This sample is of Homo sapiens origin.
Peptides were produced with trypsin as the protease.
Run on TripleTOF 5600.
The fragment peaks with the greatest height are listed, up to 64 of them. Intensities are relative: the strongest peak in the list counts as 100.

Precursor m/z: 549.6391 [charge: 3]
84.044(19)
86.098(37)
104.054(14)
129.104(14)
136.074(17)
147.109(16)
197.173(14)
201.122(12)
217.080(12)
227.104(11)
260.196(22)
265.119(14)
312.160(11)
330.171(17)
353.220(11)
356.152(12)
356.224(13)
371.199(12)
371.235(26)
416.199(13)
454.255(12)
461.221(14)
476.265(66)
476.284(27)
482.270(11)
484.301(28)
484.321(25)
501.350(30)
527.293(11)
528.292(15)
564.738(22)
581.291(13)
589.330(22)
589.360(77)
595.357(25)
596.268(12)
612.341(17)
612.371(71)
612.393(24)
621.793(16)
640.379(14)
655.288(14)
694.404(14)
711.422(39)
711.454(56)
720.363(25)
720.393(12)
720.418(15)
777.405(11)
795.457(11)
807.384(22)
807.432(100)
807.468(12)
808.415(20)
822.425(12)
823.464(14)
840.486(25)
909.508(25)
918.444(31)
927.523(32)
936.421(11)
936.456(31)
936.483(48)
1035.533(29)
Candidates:
1. KLELQVESMLSEIK	99%
Molecular formula: C72H127N17O24S
Calculated mass: 1645.8961 Da
Precursor error: -0.4 ppm
Matched intensity: 55%
From protein: Optineurin (OPTN, Q96CV9)
Residues: 360-373
Taxon: Homo sapiens
Precursor neutral mass: 1645.895 Da
Matched peaks: 84.04 is imm E-H2O, 86.10 is imm L/I, 104.05 is imm M, 129.10 is y(1)-H2O, 260.20 is y(2), 353.22 is b(3)-H2O, 356.22 is b(6)²⁺, 371.24 is b(3), 476.27 is y(4), 484.32 is b(4), 589.36 is y(5), 595.36 is b(5)-NH3, 612.37 is b(5), 694.40 is b(6)-NH3, 711.45 is b(6), 720.39 is y(6), 807.43 is y(7), 823.46 is b(7)-NH3, 840.49 is b(7), 909.51 is b(8)-H2O, 918.44 is y(8)-H2O, 927.52 is b(8), 936.48 is y(8), 1035.53 is y(9)